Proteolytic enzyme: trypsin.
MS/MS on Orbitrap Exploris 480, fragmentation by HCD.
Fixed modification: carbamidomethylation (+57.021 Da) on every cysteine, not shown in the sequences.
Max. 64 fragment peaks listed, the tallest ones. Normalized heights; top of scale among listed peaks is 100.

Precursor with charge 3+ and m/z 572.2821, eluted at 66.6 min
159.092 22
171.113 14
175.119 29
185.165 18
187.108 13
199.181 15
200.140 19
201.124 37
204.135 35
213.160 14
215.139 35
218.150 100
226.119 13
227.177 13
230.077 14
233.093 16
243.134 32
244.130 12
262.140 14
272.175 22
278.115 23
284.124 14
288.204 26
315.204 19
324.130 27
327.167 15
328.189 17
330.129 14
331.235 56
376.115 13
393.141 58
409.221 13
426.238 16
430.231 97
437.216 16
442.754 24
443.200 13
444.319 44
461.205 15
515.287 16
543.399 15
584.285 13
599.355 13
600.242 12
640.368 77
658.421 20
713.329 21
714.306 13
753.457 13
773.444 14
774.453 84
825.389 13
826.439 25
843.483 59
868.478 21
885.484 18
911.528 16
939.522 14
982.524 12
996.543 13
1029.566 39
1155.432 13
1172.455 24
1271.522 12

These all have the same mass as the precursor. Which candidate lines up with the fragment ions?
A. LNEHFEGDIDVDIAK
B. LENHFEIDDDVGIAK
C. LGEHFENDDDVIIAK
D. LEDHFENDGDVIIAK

C, LGEHFENDDDVIIAK. Matched b and y ions: 3 for A, 3 for B, 11 for C and 7 for D.

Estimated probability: 99%
Marked peaks: 218.150 [y2]; 331.235 [y3]; 444.319 [y4]; 658.421 [y6]; 773.444 [y7]; 171.113 [b2]; 437.216 [b4]; 584.285 [b5]; 713.329 [b6]; 1172.455 [b10]; 1271.522 [b11]; 200.140 [y2-H2O]; 201.124 [y2-NH3]; 1155.432 [b10-NH3]; 409.221 [a4]; 324.130 [int GEH]; 328.189 [int DVI]; 330.129 [int DDV]
Another precursor seems to contribute: IWSRPWLGK, charge 2, m/z 571.83; its peaks: 204.135 [y2]; 826.439 [b6]; 843.483 [y7]; 939.522 [b7]; 996.543 [b8]; 1029.566 [y8]